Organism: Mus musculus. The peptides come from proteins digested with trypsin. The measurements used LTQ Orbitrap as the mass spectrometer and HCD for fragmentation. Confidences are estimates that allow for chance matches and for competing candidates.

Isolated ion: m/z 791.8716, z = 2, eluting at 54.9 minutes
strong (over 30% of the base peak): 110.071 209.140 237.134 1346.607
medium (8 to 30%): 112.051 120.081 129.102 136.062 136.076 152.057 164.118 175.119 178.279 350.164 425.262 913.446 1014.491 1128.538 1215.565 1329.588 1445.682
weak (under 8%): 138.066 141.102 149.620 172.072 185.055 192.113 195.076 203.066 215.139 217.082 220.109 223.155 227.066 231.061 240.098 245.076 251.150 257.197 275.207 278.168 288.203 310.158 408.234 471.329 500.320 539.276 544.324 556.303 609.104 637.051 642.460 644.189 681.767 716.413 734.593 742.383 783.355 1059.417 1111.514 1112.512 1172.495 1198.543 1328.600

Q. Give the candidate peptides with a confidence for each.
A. HVMSNTGNWMHIR (confidence 99%)

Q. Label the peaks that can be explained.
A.
- imm(H), 110.071
- GN internal, 172.072
- y1+, 175.119
- a2+, 209.140
- HI-CO internal, 223.155
- b2+, 237.134
- HI internal, 251.150
- y2+, 288.203
- b3-H2O+, 350.164
- y3-NH3+, 408.234
- y3+, 425.262
- y4-NH3+, 539.276
- y4+, 556.303
- y5+, 742.383
- precursor-NH3++, 783.355
- y7+, 913.446
- y8+, 1014.491
- y9-NH3+, 1111.514
- y9-NH3+ M+1, 1112.512
- y9+, 1128.538
- y10-NH3+, 1198.543
- y10+, 1215.565
- y11-H2O+, 1328.600
- y11-NH3+, 1329.588
- y11+, 1346.607
- y12+, 1445.682